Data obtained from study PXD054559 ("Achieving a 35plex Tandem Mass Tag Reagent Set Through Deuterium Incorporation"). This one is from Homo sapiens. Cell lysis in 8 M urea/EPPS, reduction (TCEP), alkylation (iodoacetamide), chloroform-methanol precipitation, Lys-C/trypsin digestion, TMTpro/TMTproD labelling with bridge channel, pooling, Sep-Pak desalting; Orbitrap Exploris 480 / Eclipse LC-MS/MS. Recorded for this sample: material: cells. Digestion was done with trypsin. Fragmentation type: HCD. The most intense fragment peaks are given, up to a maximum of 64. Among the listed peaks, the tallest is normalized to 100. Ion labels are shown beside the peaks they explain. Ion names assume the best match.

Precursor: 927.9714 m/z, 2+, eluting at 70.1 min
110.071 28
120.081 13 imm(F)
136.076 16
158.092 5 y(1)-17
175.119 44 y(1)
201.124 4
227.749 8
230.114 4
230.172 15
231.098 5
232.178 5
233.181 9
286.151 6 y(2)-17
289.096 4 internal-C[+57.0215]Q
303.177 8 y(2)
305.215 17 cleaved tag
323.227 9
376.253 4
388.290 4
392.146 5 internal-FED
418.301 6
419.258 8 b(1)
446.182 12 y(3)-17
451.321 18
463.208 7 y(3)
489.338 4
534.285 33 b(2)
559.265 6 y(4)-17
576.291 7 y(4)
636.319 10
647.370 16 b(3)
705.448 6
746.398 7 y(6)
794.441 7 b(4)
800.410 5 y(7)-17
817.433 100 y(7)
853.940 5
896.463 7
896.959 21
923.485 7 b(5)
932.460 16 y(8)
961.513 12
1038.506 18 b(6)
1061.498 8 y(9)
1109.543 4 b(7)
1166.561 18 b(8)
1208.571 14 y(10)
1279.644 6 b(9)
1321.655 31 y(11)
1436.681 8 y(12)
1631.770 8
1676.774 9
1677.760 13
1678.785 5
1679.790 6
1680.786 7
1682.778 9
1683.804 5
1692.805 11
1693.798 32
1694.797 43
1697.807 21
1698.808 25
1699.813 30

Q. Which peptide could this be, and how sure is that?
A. [+304.2071]-NDIFEDAGILC[+57.0215]QR [99%]

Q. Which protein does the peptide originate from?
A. Exocyst complex component 5 (EXOC5, O00471), residues 244 to 256.

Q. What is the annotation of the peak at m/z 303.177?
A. Assignment for m/z 303.177: y(2), i.e. the last 2 residues (QR), charge 1+.

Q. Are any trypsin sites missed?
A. The peptide contains none.